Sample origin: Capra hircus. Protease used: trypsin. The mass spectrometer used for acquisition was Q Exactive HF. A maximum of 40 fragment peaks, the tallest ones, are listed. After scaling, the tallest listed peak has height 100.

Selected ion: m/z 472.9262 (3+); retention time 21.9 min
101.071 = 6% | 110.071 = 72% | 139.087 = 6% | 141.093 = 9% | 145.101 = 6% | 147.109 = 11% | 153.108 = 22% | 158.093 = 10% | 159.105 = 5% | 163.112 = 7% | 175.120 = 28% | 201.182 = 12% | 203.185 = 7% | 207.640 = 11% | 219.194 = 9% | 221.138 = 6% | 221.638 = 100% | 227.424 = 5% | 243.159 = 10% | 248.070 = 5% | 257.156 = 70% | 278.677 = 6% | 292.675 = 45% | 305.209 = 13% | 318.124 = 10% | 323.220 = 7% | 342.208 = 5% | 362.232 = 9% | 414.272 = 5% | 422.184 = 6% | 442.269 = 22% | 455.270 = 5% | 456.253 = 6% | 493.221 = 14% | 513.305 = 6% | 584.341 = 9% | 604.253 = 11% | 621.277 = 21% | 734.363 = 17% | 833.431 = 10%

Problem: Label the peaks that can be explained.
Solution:
- y1, 175.12
- y3, 422.18
- y4, 493.22
- y5, 621.28
- y6, 734.36
- y7, 833.43
- b1, 442.27
- b1^2+, 221.64
- b2, 513.31
- b2^2+, 257.16
- b3, 584.34
- b3^2+, 292.68
- b4^2+, 342.21
- y1-NH3, 158.09
- y2-NH3, 318.12
- y5-NH3, 604.25
- a1, 414.27
- SC(+57.02) internal, 248.07
- Q immonium, 101.07
- H immonium, 110.07
- cleaved tag, 305.21

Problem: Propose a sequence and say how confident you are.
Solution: (+304.21)-HAAVIQASC(+57.02)R
Reliability: 99%
Lower-ranked matches: none close

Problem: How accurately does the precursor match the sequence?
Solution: The deviation from the calculated m/z of 472.9276 is -3.0 ppm.

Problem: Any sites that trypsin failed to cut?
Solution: None.